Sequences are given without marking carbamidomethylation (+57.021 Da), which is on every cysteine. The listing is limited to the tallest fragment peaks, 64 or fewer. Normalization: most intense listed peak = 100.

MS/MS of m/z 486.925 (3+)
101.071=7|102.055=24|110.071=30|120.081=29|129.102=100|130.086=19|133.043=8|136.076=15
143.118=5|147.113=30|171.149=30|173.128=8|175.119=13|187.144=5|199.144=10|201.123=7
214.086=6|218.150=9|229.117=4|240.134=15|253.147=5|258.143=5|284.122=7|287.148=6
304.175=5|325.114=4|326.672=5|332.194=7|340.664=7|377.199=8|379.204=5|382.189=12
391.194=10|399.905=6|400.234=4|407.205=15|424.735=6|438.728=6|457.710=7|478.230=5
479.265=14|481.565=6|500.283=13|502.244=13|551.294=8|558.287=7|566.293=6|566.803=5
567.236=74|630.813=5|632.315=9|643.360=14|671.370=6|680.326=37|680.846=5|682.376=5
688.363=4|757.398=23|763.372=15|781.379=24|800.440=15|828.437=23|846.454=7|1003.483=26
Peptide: VVEKPGDSFPNAAK
Chance of being right: 90%
PTMs: none; Share of listed intensity explained: 37%; Bonds covered: 6 of 13; Cleavage: one end was not made by the enzyme
Explained peaks: 147.113 (y1), 218.150 (y2), 500.283 (y5), 1003.483 (y10), 502.244 (y10++), 566.293 (y11++), 630.813 (y12++), 199.144 (b2), 129.102 (y1-H2O), 130.086 (y1-NH3), 201.123 (y2-NH3), 171.149 (a2), 102.055 (immonium E), 120.081 (immonium F)

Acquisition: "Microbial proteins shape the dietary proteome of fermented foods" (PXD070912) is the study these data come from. Conditions of this sample: material: tempeh; extract: SDS lysate, S-Trap tryptic peptides. Protein digestion was performed with trypsin. How were the spectra acquired? On Orbitrap Exploris 480, using HCD.